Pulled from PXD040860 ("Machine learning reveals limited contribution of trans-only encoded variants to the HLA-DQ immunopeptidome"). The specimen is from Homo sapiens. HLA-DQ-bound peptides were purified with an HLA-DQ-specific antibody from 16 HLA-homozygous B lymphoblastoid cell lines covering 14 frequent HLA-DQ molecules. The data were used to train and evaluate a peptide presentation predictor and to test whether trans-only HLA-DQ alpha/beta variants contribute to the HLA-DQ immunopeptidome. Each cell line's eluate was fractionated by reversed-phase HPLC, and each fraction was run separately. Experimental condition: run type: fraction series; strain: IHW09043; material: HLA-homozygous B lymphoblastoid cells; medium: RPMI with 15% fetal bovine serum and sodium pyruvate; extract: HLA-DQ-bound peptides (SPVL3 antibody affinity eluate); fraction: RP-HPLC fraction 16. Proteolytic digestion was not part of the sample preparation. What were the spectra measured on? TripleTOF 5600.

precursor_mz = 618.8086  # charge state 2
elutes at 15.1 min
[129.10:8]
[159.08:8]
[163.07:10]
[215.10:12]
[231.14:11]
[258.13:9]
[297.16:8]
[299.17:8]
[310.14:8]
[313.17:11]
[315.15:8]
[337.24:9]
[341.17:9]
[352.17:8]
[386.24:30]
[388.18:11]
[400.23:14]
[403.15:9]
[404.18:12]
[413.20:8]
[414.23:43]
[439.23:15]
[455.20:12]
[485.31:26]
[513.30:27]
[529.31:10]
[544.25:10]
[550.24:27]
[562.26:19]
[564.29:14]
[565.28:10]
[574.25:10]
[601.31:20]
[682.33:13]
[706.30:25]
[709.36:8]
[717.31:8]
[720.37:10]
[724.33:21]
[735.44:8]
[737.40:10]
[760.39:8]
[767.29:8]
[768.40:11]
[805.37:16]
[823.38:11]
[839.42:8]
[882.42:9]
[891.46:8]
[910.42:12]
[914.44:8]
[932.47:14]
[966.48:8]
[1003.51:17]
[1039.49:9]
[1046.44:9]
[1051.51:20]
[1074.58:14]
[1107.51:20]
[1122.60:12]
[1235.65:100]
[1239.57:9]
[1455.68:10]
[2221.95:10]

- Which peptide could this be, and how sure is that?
  ISNVVSSSTGAASG
Confidence in the match: 0.99

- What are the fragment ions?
  163.07 is y2, 550.24 is y7, 724.33 is y9, 823.38 is y10, 414.23 is b4, 513.30 is b5, 932.47 is b10, 1003.51 is b11, 1074.58 is b12, 706.30 is y9-H2O, 805.37 is y10-H2O, 297.16 is b3-H2O, 914.44 is b10-H2O, 386.24 is a4, 485.31 is a5